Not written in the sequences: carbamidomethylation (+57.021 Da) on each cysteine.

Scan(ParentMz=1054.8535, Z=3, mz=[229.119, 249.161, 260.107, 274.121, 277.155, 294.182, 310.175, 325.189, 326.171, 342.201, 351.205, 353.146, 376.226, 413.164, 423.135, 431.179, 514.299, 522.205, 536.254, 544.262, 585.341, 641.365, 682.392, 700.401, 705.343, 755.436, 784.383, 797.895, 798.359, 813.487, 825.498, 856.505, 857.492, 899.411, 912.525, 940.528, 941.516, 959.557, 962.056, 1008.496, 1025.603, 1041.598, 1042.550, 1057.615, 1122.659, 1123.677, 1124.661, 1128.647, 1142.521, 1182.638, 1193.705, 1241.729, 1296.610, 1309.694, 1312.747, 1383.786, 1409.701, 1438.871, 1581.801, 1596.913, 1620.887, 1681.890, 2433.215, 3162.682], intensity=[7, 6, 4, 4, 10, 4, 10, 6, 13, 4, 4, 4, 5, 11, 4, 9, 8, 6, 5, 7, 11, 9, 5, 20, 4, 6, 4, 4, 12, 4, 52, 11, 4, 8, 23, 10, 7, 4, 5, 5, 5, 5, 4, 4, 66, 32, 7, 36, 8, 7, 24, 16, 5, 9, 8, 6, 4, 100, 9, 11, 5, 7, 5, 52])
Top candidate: YIVCFDPLDGSSNIDCLAPIGTIFAIYK
Probability correct: 0.90
Calculated monoisotopic mass: 3161.5453 Da | Intensity explained: 26% | Protein match: Fructose-1,6-bisphosphatase isozyme 2 (fbp2, Q68EJ6) | Taxon: Danio rerio | Precursor neutral mass: 3161.539 Da | Residues the ladder does not order: Y1-I2, F5-D6, P7-L8, D9-L17, G21-I23, F24-I26, Y27-K28
Interpreted peaks: y10 at 1122.659; y11 at 1193.705; y8 at 912.525; internal DPL at 326.171; b6 at 798.359; y2 at 310.175; b2 at 277.155; y5 at 641.365; internal VCFD at 522.205; a2 at 249.161; b8 at 1008.496; b4 at 536.254; y9 at 1025.603; b3 at 376.226; internal CFD at 423.135

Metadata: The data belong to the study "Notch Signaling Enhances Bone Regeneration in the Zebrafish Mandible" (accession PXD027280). The biological source of the sample is Danio rerio. Conditions of this sample: material: regenerating mandible tissue. Enzyme: trypsin. The instrument used was Q Exactive HF. Fragment m/z values are singly charged equivalents where a charge could be assigned, and as recorded otherwise.